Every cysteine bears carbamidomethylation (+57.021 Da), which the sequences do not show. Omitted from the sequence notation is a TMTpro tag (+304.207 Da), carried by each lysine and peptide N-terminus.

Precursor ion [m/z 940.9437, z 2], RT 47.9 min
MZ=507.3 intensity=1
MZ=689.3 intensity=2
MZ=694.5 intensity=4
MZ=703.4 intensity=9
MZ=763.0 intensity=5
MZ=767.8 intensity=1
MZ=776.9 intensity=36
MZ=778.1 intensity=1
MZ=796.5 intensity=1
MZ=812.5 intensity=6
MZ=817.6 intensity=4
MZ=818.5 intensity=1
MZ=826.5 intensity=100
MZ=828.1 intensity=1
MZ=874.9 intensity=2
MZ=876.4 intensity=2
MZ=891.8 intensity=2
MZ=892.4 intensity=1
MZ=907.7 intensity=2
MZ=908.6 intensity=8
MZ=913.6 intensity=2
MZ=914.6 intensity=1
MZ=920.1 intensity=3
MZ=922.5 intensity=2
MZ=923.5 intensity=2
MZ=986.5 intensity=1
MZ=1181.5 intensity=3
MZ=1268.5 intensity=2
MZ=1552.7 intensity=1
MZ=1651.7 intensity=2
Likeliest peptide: SDVMNNSESHFVPN - secure, 99%
Mods: only the fixed ones; Precursor mass error: +1.8 ppm; Matched intensity: 79%; Bond coverage: 6 of 13; Protein: Peripherin-2 (PRPH2, P23942); Neutral mass: 1879.873 Da; Termini: one end was not made by the enzyme; Residues whose order the peaks leave open: S1-D2, V3-E8, P13-N14
Assigned peaks: 507.3: b2, 694.5: b10-H2O^2, 703.4: b10^2, 776.9: b11^2, 812.5: y7-NH3, 826.5: b12^2, 1181.5: b8, 1268.5: b9, 1552.7: b11, 1651.7: b12

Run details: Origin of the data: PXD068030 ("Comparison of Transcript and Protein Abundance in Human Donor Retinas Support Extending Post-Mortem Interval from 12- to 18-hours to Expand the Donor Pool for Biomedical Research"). Sampled organism(s): Homo sapiens. Sample details: material: retina (macular punch inferior to fovea); mixed in multiplex: post-mortem interval 12 h and 18 h, 7 donors; fraction: high pH fraction 20% acetonitrile. Proteins were digested with trypsin. Fragmentation by CID; spectra measured on Orbitrap Eclipse. Fragment tolerance: 0.5 m/z.